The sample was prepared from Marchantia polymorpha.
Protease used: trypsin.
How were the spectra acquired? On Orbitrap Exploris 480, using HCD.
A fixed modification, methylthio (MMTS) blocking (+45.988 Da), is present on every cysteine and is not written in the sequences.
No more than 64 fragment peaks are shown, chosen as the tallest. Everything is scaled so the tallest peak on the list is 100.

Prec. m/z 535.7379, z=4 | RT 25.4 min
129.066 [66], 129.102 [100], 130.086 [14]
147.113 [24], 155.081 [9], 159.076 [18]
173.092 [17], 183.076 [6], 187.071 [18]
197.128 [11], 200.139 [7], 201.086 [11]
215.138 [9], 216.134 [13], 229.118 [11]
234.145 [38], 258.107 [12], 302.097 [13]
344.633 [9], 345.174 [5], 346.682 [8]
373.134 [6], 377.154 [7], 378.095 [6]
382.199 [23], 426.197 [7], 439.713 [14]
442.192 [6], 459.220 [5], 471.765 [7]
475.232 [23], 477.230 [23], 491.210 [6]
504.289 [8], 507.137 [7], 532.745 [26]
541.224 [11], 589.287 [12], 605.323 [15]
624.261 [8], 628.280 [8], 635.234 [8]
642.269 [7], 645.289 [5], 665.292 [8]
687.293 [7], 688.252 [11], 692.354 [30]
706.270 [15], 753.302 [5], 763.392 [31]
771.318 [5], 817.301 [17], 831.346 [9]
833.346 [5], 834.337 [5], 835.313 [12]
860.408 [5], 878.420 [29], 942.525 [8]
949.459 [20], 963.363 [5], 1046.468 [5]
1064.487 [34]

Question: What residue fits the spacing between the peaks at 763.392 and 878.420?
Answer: The separation is 115.028, consistent with aspartate (D) at residue mass 115.027.

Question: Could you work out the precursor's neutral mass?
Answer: 2138.922 Da, obtained as 4 × (m/z − 1.00728).

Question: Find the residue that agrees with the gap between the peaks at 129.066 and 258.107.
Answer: Observed difference: 129.041. Matching residue: glutamate (E). Residue mass: 129.043.

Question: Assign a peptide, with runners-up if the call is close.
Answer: GAEAKDDM(ox)EIDADASKNESK [0.99]

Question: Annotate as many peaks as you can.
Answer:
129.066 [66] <b2>, 129.102 [100] <y1-H2O>, 130.086 [14] <y1-NH3>
147.113 [24] <y1>, 155.081 [9] <?>, 159.076 [18] <internal-AS>
173.092 [17] <y3-H2O²⁺>, 183.076 [6] <internal-AE-H2O>, 187.071 [18] <internal-DA>
197.128 [11] <?>, 200.139 [7] <internal-AK>, 201.086 [11] <internal-AE>
215.138 [9] <?>, 216.134 [13] <y2-H2O>, 229.118 [11] <internal-ID>
234.145 [38] <y2>, 258.107 [12] <b3>, 302.097 [13] <internal-DAD>
344.633 [9] <?>, 345.174 [5] <y3-H2O>, 346.682 [8] <y6²⁺>
373.134 [6] <internal-DADA>, 377.154 [7] <?>, 378.095 [6] <internal-DDM(ox)>
382.199 [23] <y7²⁺>, 426.197 [7] <?>, 439.713 [14] <y8²⁺>
442.192 [6] <?>, 459.220 [5] <y4-H2O>, 471.765 [7] <?>
475.232 [23] <y9²⁺>, 477.230 [23] <y4>, 491.210 [6] <?>
504.289 [8] <?>, 507.137 [7] <internal-DDM(ox)E>, 532.745 [26] <y10²⁺>
541.224 [11] <?>, 589.287 [12] <y11²⁺>, 605.323 [15] <y5>
624.261 [8] <?>, 628.280 [8] <y17³⁺>, 635.234 [8] <?>
642.269 [7] <?>, 645.289 [5] <y12-NH3²⁺>, 665.292 [8] <?>
687.293 [7] <b7>, 688.252 [11] <?>, 692.354 [30] <y6>
706.270 [15] <?>, 753.302 [5] <?>, 763.392 [31] <y7>
771.318 [5] <?>, 817.301 [17] <b8-NH3>, 831.346 [9] <?>
833.346 [5] <y15-H2O²⁺>, 834.337 [5] <?>, 835.313 [12] <?>
860.408 [5] <y8-H2O>, 878.420 [29] <y8>, 942.525 [8] <?>
949.459 [20] <y9>, 963.363 [5] <b9>, 1046.468 [5] <y10-H2O>
1064.487 [34] <y10>

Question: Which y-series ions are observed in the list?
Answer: y1, y2, y4, y5, y6, y7, y8, y9, y10, y11 and y17.

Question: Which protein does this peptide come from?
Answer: DEK-C domain-containing protein (AXG93_2958s1190, A0A176VFR9), residues 122 to 141.